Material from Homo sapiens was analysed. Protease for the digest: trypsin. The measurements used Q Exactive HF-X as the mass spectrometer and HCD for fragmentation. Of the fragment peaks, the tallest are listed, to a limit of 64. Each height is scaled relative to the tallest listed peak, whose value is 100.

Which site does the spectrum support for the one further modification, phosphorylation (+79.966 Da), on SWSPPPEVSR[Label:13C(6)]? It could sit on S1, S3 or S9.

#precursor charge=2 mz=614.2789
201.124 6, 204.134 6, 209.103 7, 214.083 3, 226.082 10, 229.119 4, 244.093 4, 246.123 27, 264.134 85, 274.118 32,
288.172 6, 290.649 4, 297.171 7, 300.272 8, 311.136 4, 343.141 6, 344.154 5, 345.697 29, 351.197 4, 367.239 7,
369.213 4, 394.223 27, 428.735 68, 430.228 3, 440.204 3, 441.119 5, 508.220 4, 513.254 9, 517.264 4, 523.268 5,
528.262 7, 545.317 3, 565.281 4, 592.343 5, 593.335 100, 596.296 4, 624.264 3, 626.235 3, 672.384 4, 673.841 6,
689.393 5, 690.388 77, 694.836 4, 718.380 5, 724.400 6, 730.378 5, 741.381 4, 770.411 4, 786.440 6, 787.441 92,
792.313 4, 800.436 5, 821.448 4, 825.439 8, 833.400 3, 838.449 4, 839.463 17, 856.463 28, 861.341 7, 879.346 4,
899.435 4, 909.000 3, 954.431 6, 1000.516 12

With the modification at S3, the peptide reads SWS[Phospho]PPPEVSR[Label:13C(6)]. b2+ at 274.118 and y8+ at 954.431 can be matched with the modification on S3, but not with it on S1. What is seen for y5+ at 593.335, y6+ at 690.388 and y7+ at 787.441 fits S3 and does not fit S9.

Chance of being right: 0.99
What each peak is: y3+ +VSR[Label:13C(6)] = 367.239, y5+ +PE = 593.335, y5++ = 297.171, y6+ +P = 690.388, y6++ = 345.697, y7+ +P = 787.441, y7++ = 394.223, y8+ +S[Phospho] = 954.431, b2+ +SW = 274.118, b3+ +S[Phospho] = 441.119, y7-NH3+ = 770.411, y8-H3PO4+ = 856.463, y8-H3PO4++ = 428.735, b3-H3PO4+ = 343.141, a2+ = 246.123, int. EV-CO = 201.124, int. EV = 229.119